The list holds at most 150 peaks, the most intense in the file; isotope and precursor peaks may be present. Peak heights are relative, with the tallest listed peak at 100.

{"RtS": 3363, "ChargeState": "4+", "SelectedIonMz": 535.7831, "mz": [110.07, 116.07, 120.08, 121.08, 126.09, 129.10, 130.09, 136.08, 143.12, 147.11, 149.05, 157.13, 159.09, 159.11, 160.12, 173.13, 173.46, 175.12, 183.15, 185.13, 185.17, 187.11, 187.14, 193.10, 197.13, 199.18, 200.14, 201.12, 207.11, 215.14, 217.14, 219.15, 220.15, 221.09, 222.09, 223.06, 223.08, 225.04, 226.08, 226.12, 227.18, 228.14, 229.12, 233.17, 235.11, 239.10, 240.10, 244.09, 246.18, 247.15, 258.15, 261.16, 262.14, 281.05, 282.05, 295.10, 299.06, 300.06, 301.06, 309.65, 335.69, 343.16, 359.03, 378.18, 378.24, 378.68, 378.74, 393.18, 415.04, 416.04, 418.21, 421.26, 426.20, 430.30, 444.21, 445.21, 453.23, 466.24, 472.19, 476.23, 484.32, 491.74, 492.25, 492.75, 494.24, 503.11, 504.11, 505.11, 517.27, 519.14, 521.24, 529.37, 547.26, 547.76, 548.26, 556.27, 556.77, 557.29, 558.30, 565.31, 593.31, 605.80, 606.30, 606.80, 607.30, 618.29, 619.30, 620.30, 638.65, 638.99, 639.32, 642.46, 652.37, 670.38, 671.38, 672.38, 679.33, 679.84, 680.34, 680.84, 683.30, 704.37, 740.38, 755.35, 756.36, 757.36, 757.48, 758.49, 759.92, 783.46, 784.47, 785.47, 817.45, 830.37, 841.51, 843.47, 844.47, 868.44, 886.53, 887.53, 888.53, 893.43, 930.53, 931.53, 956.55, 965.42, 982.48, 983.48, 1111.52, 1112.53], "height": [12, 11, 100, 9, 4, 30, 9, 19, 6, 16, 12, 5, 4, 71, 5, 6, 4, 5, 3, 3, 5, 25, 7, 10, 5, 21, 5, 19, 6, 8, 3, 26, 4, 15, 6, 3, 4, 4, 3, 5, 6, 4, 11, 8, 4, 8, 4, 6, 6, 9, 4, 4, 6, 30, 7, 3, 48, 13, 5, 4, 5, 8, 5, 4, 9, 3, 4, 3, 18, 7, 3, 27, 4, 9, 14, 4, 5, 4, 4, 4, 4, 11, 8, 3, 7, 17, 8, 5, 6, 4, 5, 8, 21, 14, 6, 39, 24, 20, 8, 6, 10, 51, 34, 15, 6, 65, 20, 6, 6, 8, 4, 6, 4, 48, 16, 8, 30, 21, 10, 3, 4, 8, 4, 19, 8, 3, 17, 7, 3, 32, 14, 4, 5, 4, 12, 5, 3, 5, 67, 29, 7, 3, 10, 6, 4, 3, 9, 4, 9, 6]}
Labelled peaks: F immonium at 120.08, y6 at 618.29, y11^2+ at 605.80, b6 at 670.38, y10^2+ at 556.27, y11^2+ iso1 at 606.30, b7 at 783.46, y1-H2O at 129.10, y12^2+ at 679.33, internal FV-CO at 219.15, y10^2+ iso1 at 556.77, a2 at 199.18, y12^2+ iso1 at 679.84, y10-H2O^2+ at 547.26, y6 iso1 at 619.30, y7 at 755.35, internal DI-CO at 201.12, b6 iso1 at 671.38, y1 at 147.11, y11^2+ iso2 at 606.80, y10-H2O^2+ iso1 at 547.76, internal KEAD at 444.21, b7 iso1 at 784.47, H immonium at 110.07, y9^2+ at 491.74, internal DI at 229.12, b8 at 930.53, y12^2+ iso2 at 680.34, y1-NH3 at 130.09, F immonium iso1 at 121.08, y9 at 982.48, y10 at 1111.52, internal FV at 247.15, y9^2+ iso1 at 492.25, y7 iso1 at 756.36, internal IF-CO at 233.17, y17^3+ iso1 at 638.99, internal VEN at 343.16, internal ENLH at 494.24, y17^3+ at 638.65, b2 at 227.18, y10-H2O^2+ iso2 at 548.26, y6 iso2 at 620.30, y2 at 262.14, y10 iso1 at 1112.53, y11^2+ iso3 at 607.30, internal EN at 244.09, b8 iso1 at 931.53, y5 at 521.24, internal NL-CO at 200.14, b6^2+ at 335.69, y8 at 868.44, internal PGA at 226.12, y12^3+ at 453.23, internal PGAMD at 472.19, y9 iso1 at 983.48, internal IF at 261.16, b4 at 484.32, b7 iso2 at 785.47, internal NL at 228.14, internal KEAD iso1 at 445.21, internal FV-CO iso1 at 220.15, y17^3+ iso2 at 639.32, y7^2+ at 378.18, y6^2+ at 309.65, b6-H2O at 652.37, internal KE at 258.15, y16^2+ at 893.43, y12^2+ iso3 at 680.84, internal EN-H2O at 226.08, y7^2+ iso1 at 378.68, y3 at 393.18, y9^2+ iso2 at 492.75, y7 iso2 at 757.36
Top candidate: LIKEADIFVENLHPGAMDK (prob. 0.99)
PTMs: none
Molecular formula: C96H154N24O29S
Mass error: -0.1 ppm
Intensity explained: 56%
Precursor neutral mass: 2139.103 Da
Order not fixed by the main ion series: A5-D6, G15-A16

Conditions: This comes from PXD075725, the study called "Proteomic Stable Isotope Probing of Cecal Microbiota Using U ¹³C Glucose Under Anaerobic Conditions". The sample: organism: mouse cecal microbiota; treatment: 100% U-13C glucose labelling; medium: deoxygenated M9 medium with 0.3 g/L sodium thioglycolate; setting: anaerobic incubation. The digestion used trypsin. Recorded with HCD fragmentation (instrument: Orbitrap Fusion Lumos).